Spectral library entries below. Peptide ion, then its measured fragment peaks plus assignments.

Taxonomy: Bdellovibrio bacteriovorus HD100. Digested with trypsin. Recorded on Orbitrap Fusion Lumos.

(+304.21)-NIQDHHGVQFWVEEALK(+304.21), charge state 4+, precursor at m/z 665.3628
    [2409.4431,150]
    [1740.8276,124]
    [1205.6287,184] b8
    [1049.5404,410] b6
    [1048.0200,160] b15^2+
    [1012.5050,395] b14^2+
    [947.9765,1057] b13^2+
    [938.9673,143] b13-18^2+
    [912.4833,1194] b5
    [893.5228,1213] y5
    [883.4547,1210] b12^2+
    [833.9207,2367] b11^2+
    [819.9237,2275]
    [819.4305,882]
    [812.4267,768]
    [775.4260,1876] b4
    [769.3924,751]
    [764.4813,989] y4
    [740.8813,7886] b10^2+
    [731.8763,612] b10-18^2+
    [726.8851,2484]
    [667.3480,7490] b9^2+
    [653.3503,781]
    [635.4392,2419] y3
    [611.8334,538]
    [603.3186,3110] b8^2+
    [589.3191,1283]
    [564.4020,5132] y2
    [556.2828,1103] b11^3+
    [553.7847,2394] b7^2+
    [546.9507,1353]
    [525.2739,1372] b6^2+
    [494.2584,473] b10^3+
    [484.9247,782]
    [451.3185,10000] y1
    [445.2342,1681] b9^3+
    [435.9035,377]
    [419.2563,375] b1
    [388.2865,486]
    [358.1600,196] int(VEE)
    [351.1974,103]
    [334.1539,235] int(FW)
    [330.1291,312] int(EEA)
    [312.1180,339] int(EEA-18)
    [306.1585,196] int(FW-28)
    [305.2137,654] intact tag
    [302.9441,108]
    [282.7045,547] y2^2+
    [259.0915,665] int(EE)
    [258.1588,313]
    [241.0814,352] int(EE-18)
    [231.0965,246] int(EE-28)
    [230.1693,400]
    [229.1176,627] int(VE)
    [226.8174,1544]
    [201.1229,239] int(VE-28)
    [201.0863,138] int(EA)
    [159.0910,3059] immonium W
    [120.0803,715] immonium F
Confidence: near certain, 99%

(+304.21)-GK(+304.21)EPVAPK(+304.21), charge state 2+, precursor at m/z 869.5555
    [1583.9840,1861]
    [1581.9761,2516]
    [1579.9932,600]
    [1578.9612,3442]
    [1577.9688,1774]
    [1408.2257,675]
    [1225.1952,664]
    [1191.7402,1954]
    [1190.7418,839] b6
    [1187.7804,576]
    [1120.7063,1474] b5 iso1
    [1119.6995,1244] b5
    [1091.7058,708] a5
    [923.5811,2307] b3
    [895.5829,575] a3
    [816.5353,1043]
    [815.5305,889] y5
    [794.5314,942] b2
    [745.3285,1039]
    [717.9547,637]
    [620.4167,676]
    [619.4055,1156] y3
    [613.2588,510]
    [609.3358,586]
    [608.1133,486]
    [596.3784,594]
    [548.3728,3985] y2
    [531.0294,612]
    [451.3194,854] y1
    [379.8214,566]
    [305.2134,857] intact tag
    [301.4152,517]
    [256.1974,540]
    [233.1800,594]
    [230.1701,665]
    [226.8220,10000]
    [213.9764,472]
    [207.6336,497]
Confidence: near certain, 99%